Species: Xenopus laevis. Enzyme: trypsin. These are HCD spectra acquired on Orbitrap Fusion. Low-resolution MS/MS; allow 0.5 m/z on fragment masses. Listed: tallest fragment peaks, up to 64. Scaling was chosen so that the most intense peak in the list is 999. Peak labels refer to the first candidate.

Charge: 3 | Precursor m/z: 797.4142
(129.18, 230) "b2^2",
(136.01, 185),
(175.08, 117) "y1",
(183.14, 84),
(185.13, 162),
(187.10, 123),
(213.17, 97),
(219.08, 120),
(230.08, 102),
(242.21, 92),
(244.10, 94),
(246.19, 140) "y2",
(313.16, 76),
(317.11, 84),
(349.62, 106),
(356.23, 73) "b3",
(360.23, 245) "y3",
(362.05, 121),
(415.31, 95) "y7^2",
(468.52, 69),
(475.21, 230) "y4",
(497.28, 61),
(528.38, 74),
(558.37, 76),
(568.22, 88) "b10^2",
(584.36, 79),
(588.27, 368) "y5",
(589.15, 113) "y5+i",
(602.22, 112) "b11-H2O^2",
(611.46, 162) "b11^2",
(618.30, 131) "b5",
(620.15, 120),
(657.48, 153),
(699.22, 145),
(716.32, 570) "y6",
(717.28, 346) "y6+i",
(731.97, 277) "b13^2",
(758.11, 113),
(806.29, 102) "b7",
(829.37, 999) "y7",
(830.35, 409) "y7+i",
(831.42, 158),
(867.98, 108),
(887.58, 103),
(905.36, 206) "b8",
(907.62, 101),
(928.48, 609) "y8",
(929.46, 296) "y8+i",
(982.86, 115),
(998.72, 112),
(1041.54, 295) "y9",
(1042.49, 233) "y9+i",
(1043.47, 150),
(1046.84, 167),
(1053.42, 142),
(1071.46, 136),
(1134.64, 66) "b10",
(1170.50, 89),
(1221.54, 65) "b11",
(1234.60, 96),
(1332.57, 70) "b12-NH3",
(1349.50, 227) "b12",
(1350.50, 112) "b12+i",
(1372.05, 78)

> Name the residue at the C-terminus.
Arginine, symbol R.

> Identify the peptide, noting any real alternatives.
KQVFDSTVDNSQLVLQIDNAR (99%)

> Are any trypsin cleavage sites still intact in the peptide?
Missed cleavage count: 1; located after K1.

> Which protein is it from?
Keratin, type I cytoskeletal 18-B (krt18-b, Q7SY65), residues 140 to 160; the same sequence is also encoded elsewhere (other genes: 1).

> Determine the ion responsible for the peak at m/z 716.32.
Ion: y6. m/z: 716.32. Corresponds to the last 6 residues (QIDNAR), charge 1+.